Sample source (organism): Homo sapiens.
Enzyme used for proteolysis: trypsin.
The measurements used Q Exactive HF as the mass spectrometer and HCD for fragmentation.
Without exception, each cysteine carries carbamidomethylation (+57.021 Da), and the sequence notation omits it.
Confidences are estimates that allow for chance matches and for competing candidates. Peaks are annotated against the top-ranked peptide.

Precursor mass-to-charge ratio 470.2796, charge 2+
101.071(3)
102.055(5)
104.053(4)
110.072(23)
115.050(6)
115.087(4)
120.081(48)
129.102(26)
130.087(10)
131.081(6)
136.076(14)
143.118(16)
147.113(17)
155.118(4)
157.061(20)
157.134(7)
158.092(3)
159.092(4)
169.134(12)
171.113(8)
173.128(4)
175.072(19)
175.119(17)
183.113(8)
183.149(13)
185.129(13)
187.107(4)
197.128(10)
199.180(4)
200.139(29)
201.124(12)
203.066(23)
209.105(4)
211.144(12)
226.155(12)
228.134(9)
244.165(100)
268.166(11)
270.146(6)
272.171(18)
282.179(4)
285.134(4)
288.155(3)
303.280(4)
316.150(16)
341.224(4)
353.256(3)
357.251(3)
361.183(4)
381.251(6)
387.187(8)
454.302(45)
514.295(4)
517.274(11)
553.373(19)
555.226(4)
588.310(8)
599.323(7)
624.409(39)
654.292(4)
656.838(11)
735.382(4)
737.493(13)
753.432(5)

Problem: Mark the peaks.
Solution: y(1) +K at 147.113, y(2) +P at 244.165, y(3) +I at 357.251, y(4) +P at 454.302, y(5) +V at 553.373, y(6) +A at 624.409, y(7) +I at 737.493, b(2) +SD at 203.066, b(3) +I at 316.150, b(4) +A at 387.187, y(1)-18 at 129.102, y(1)-17 at 130.087, y(2)-18 at 226.155, a(2) at 175.072, a(3) at 288.155, AVP internal at 268.166, IAVP internal at 381.251

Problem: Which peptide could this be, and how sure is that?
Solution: SDIAVPIPK
Certainty: 99%

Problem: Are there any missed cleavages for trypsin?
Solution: No, none.